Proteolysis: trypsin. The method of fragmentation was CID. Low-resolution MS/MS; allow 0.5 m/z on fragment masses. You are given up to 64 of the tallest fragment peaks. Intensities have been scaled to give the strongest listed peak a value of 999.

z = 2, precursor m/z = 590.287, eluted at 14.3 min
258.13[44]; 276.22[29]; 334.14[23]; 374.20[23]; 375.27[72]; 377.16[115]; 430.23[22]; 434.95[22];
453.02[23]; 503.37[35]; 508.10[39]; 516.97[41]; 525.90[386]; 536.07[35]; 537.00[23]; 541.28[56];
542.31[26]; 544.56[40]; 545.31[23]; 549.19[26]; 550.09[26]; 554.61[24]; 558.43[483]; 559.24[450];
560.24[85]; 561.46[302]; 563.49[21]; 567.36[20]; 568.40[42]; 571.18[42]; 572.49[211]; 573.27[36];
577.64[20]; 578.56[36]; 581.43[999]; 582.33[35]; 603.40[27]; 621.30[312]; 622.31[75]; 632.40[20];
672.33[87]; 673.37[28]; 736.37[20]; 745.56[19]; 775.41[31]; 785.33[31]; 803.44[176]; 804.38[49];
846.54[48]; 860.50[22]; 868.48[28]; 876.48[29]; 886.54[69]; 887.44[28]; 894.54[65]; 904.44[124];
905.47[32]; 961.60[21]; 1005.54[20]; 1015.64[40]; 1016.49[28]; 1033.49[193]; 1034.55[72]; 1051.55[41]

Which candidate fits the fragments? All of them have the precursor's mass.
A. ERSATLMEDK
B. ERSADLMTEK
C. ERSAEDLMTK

Candidate B, ERSADLMTEK. b and y ions matched to peaks: 6 for A, 14 for B and 6 for C.

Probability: 99%
Explained peaks:
  276.22 y2
  377.16 y3
  525.90 y9^2+
  541.28 b5-H2O
  581.43 precursor-H2O^2+
  603.40 y5-H2O
  621.30 y5
  622.31 y5 13C
  672.33 b6
  673.37 b6 13C
  736.37 y6
  775.41 a7
  785.33 b7-H2O
  803.44 b7
  804.38 b7 13C
  904.44 b8
  905.47 b8 13C
  1033.49 b9
  1034.55 b9 13C